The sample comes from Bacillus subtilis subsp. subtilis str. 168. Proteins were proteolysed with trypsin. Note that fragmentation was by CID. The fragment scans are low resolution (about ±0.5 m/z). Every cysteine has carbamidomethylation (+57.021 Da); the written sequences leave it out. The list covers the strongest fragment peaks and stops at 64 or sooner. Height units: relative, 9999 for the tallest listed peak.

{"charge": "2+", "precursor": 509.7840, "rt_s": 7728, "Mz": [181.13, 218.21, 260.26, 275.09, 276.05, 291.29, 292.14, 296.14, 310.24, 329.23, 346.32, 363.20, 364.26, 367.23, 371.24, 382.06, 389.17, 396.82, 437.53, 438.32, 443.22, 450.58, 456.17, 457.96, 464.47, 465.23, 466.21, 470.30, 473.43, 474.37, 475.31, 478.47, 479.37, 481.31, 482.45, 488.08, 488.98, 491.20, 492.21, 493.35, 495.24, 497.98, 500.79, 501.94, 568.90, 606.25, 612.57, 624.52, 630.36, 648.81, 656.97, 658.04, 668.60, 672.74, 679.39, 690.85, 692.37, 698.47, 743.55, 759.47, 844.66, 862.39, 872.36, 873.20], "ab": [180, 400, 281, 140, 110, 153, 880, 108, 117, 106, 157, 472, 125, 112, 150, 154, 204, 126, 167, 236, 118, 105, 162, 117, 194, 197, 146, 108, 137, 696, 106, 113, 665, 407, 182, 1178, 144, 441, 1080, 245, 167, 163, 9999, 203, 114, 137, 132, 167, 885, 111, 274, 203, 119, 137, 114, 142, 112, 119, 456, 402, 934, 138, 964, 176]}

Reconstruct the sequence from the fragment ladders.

Precursor: m/z 509.7840; charge: 2+; neutral mass: 1017.553 Da.

y series, read from the C-terminus, starting from water plus a proton (19.018):
y2 260.26: +241.24 = a gap that fits K/Q + L/I (order open)
y(n) 630.36: +370.10 = unidentified residues
y(n) 743.55: +113.19 = L/I
y(n) 844.66: +101.11 = T
Going from the last y ion to the whole peptide (MH+): 173.90 = maybe S + S

Here is the b series, read from the N-terminus and starting from a proton (1.007):
b(n) 389.17: +388.16 = unidentified residues
b(n) 759.47: +370.30 = unidentified residues
b(n) 872.36: +112.89 = L/I
From the last b ion to the whole peptide (MH+ - H2O): 128.19 = K/Q

These singly charged ions give only part of the sequence: {173.90}TL{370.30}L(K/Q). Mass does not tell L from I, so L stands for either.

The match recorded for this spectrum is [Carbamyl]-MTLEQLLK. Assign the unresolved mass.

173.90 Da is [Carbamyl]-M, whose residues add up to 174.046.
370.30 Da is EQL, whose residues add up to 370.185.
The peptide's calculated mass is 1017.553 Da.

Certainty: strong, 85%
Matched peaks:
mz,ion
260.26,y2 +LK
630.36,y5 +EQL
743.55,y6 +L
844.66,y7 +T
389.17,b3 +[Carbamyl]-MTL
759.47,b6 +EQL
872.36,b7 +L
500.79,parent-H2O²⁺
873.20,b7 13C